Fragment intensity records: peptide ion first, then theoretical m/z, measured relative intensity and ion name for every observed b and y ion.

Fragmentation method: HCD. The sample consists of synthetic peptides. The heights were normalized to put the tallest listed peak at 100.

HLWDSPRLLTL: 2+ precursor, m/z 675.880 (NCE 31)
-----
132.102 = 1 = y1
233.150 = 3 = y2
251.150 = 85 = b2
437.230 = 7 = b3
446.725 = 1 = b7++
503.267 = 1 = b8++
550.809 = 1 = y9++
552.257 = 8 = b4
559.809 = 6 = b9++
610.333 = 6 = b10++
615.419 = 1 = y5
639.289 = 2 = b5
712.472 = 7 = y6
799.504 = 31 = y7
914.531 = 22 = y8
1100.610 = 100 = y9
1118.611 = 1 = b9
1213.694 = 24 = y10
-----

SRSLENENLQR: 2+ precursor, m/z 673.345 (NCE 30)
-----
175.119 = 100 = y1
244.140 = 16 = b2
530.305 = 53 = y4
573.299 = 25 = b5
659.347 = 23 = y5
773.390 = 59 = y6
816.385 = 70 = b7
902.433 = 26 = y7
930.428 = 24 = b8
1015.517 = 52 = y8
1043.512 = 24 = b9
1102.549 = 85 = y9
1171.570 = 72 = b10
-----

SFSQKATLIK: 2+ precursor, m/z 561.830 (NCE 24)
-----
147.113 = 58 = y1
235.108 = 39 = b2
260.197 = 21 = y2
322.140 = 8 = b3
373.281 = 6 = y3
401.263 = 4 = y7++
432.235 = 5 = b8++
444.779 = 100 = y8++
450.198 = 5 = b4
474.329 = 9 = y4
488.777 = 2 = b9++
518.313 = 22 = y9++
545.366 = 26 = y5
578.293 = 4 = b5
649.330 = 8 = b6
673.461 = 22 = y6
750.378 = 9 = b7
801.519 = 15 = y7
863.462 = 35 = b8
888.551 = 70 = y8
976.546 = 38 = b9
1035.620 = 1 = y9
-----

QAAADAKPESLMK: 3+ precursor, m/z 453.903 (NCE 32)
-----
147.113 = 28 = y1
200.103 = 6 = b2
271.140 = 2 = b3
278.153 = 15 = y2
342.177 = 1 = b4
352.686 = 18 = y6++
391.237 = 4 = y3
416.733 = 9 = y7++
452.252 = 12 = y8++
478.269 = 15 = y4
509.766 = 21 = y9++
528.241 = 1 = b6
545.284 = 20 = y10++
580.803 = 11 = y11++
607.312 = 9 = y5
616.321 = 3 = y12++
704.365 = 100 = y6
832.460 = 5 = y7
903.497 = 3 = y8
1018.524 = 3 = y9
1089.561 = 1 = y10
-----

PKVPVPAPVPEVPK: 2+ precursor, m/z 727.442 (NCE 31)
-----
147.113 = 9 = y1
226.155 = 60 = b2
244.166 = 28 = y2
325.223 = 88 = b3
343.234 = 2 = y3
422.276 = 2 = b4
467.274 = 19 = y9++
521.345 = 7 = b5
569.329 = 29 = y5
614.869 = 3 = y12++
765.451 = 15 = y7
933.540 = 59 = y9
1032.609 = 3 = y10
1111.651 = 2 = b11
1129.662 = 100 = y11
1210.719 = 13 = b12
1228.730 = 9 = y12
-----

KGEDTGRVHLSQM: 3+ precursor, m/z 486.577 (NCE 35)
-----
150.058 = 46 = y1
186.124 = 3 = b2
278.117 = 7 = y2
315.166 = 3 = b3
365.149 = 3 = y3
372.685 = 6 = b7++
422.220 = 5 = b8++
430.193 = 11 = b4
464.245 = 2 = y8++
478.233 = 2 = y4
490.749 = 100 = b9++
514.769 = 2 = y9++
547.291 = 35 = b10++
572.282 = 2 = y10++
590.807 = 50 = b11++
654.836 = 14 = b12++
744.363 = 2 = b7
843.432 = 2 = b8
980.491 = 6 = b9
-----

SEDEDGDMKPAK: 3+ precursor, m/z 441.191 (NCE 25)
-----
147.113 = 8 = y1
217.082 = 59 = b2
218.150 = 3 = y2
287.673 = 13 = y5++
315.203 = 32 = y3
332.109 = 5 = b3
373.697 = 12 = y7++
431.210 = 17 = y8++
443.298 = 7 = y4
461.151 = 1 = b4
495.732 = 11 = y9++
553.245 = 100 = y10++
574.338 = 11 = y5
617.766 = 9 = y11++
689.365 = 4 = y6
746.387 = 13 = y7
861.413 = 22 = y8
1007.362 = 1 = b9
-----

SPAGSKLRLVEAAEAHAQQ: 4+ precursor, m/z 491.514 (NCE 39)
-----
147.076 = 59 = y1
185.092 = 100 = b2
256.129 = 36 = b3
275.135 = 2 = y2
313.151 = 18 = b4
346.172 = 3 = y3
400.183 = 7 = b5
455.777 = 20 = b9++
483.231 = 5 = y4
505.311 = 25 = b10++
528.278 = 3 = b6
539.962 = 5 = b16+++
554.268 = 9 = y5
563.641 = 3 = b17+++
569.833 = 68 = b11++
605.351 = 48 = b12++
640.870 = 31 = b13++
641.362 = 17 = b7
683.311 = 5 = y6
705.391 = 46 = b14++
718.386 = 5 = y13++
740.910 = 28 = b15++
825.950 = 3 = y15++
910.547 = 3 = b9
1009.615 = 4 = b10
1138.658 = 7 = b11
1280.732 = 3 = b13
1409.775 = 4 = b14
1480.812 = 5 = b15
-----

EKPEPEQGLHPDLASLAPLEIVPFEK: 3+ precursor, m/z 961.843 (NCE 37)
-----
147.113 = 4 = y1
258.145 = 16 = b2
276.155 = 15 = y2
355.198 = 2 = b3
423.224 = 9 = y3
448.211 = 1 = b8++
484.240 = 7 = b4
520.277 = 100 = y4
536.308 = 3 = y9++
573.283 = 3 = b10++
619.345 = 12 = y5
679.323 = 1 = b12++
732.429 = 4 = y6
814.899 = 2 = b15++
861.472 = 6 = y7
906.960 = 3 = b17++
974.556 = 2 = y8
1008.500 = 2 = b9
1071.609 = 14 = y9
1076.550 = 1 = b20++
1142.646 = 4 = y10
1145.559 = 8 = b10
1200.644 = 1 = y22++
1313.692 = 1 = y24++
1342.762 = 2 = y12
1413.799 = 1 = y13
1738.963 = 2 = y16
1741.875 = 1 = b16
-----